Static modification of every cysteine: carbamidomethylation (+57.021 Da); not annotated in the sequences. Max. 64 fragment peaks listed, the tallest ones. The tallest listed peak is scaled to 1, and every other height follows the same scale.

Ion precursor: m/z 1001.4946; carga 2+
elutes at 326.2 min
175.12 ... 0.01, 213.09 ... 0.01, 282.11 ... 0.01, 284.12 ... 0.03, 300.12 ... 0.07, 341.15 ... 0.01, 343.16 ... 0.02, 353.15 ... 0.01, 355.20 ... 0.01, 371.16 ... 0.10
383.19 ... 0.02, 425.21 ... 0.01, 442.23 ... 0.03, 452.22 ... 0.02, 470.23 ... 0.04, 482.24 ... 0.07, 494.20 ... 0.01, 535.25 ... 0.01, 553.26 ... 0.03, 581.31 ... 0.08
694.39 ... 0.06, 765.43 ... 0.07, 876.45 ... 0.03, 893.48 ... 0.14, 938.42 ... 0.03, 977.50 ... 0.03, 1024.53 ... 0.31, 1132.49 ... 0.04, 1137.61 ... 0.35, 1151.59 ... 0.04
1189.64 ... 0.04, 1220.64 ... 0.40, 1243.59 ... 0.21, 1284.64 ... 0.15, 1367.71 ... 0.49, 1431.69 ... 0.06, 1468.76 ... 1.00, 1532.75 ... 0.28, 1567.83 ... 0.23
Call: SPDAVTFM(+15.99)LMQAIVGSYR
Confidence: 99%
Calculated monoisotopic mass: 2000.9700 Da
Error: +2.3 ppm
Matched intensity: 89%
Cleavages seen: 13 of 17
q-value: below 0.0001
Organism: Toxoplasma gondii
Assignments:
| m/z | ion |
|---|---|
| 175.12 | y1 |
| 213.09 | PD internal |
| 282.11 | b3-18 |
| 284.12 | PDA internal |
| 300.12 | b3 |
| 343.16 | a4 |
| 353.15 | b4-18 |
| 371.16 | b4 |
| 383.19 | PDAV internal |
| 425.21 | y3 |
| 442.23 | a5 |
| 452.22 | b5-18 |
| 470.23 | b5 |
| 482.24 | y4 |
| 553.26 | b6-18 |
| 581.31 | y5 |
| 694.39 | y6 |
| 765.43 | y7 |
| 876.45 | y8-17 |
| 893.48 | y8 |
| 1024.53 | y9 |
| 1137.61 | y10 |
| 1220.64 | y11-64 |
| 1284.64 | y11 |
| 1367.71 | y12-64 |
| 1468.76 | y13-64 |
| 1532.75 | y13 |
| 1567.83 | y14-64 |

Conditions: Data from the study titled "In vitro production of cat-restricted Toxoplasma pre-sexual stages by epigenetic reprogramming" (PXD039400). The study covers Homo sapiens and Toxoplasma gondii RH. The study tests whether the transcription factors AP2XII-1 and AP2XI-2 repress merozoite genes in Toxoplasma tachyzoites. Human fibroblasts were infected with an RH strain in which both factors carry auxin-inducible degrons. The cells were treated with indole-3-acetic acid for 24, 32 or 48 h or mock-treated, and whole-proteome changes were measured in three biological replicates per condition. Protease: trypsin. MS used: Q Exactive HF.